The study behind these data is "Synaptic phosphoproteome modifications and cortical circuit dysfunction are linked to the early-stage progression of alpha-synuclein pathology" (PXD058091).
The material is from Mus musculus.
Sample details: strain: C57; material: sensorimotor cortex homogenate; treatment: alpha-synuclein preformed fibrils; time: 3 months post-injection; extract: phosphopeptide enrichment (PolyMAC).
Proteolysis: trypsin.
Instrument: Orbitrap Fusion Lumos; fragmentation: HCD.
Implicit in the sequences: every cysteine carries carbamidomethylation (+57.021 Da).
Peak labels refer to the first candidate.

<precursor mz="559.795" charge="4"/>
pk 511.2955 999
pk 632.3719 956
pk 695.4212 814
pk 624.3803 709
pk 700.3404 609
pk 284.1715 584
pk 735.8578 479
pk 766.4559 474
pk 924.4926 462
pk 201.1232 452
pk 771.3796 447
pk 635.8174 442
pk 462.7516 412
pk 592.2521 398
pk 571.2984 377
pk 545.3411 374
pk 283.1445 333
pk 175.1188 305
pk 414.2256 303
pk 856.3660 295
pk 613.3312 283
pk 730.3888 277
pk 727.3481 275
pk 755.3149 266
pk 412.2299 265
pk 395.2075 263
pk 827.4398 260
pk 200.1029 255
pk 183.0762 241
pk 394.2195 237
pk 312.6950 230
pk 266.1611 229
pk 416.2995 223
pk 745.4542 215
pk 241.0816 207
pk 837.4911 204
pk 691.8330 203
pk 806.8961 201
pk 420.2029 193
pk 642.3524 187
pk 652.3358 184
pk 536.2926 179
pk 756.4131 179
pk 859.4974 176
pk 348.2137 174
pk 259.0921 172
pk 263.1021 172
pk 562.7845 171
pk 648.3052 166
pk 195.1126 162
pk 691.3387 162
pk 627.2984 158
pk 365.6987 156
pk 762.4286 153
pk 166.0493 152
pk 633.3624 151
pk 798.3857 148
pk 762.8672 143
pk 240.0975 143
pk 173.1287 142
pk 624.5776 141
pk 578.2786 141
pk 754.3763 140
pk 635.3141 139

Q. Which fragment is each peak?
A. y2 284.1715, y3 412.2299, y4 511.2955, y5 624.3803, y5(2+) 312.6950, y6 695.4212, y6(2+) 348.2137, y7 766.4559, y8 837.4911, b9(2+) 571.2984, b10(2+) 635.8174, b11(2+) 700.3404, b12(2+) 735.8578, b13(2+) 771.3796, b14(2+) 806.8961, y2-18 266.1611, y3-18 394.2195, y3-17 395.2075, b9-17(2+) 562.7845, b10-17(2+) 627.2984, b11-18(2+) 691.3387, b11-17(2+) 691.8330, b12-17(2+) 727.3481, b13-17(2+) 762.8672, b14-17(2+) 798.3857, int(EE-18) 241.0816, int(EE) 259.0921

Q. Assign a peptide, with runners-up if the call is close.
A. LKKEEQQQEEEAAALVQHK, 0.99

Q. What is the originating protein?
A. WD repeat-containing protein 91 (Wdr91, Q7TMQ7), residues 209 to 227.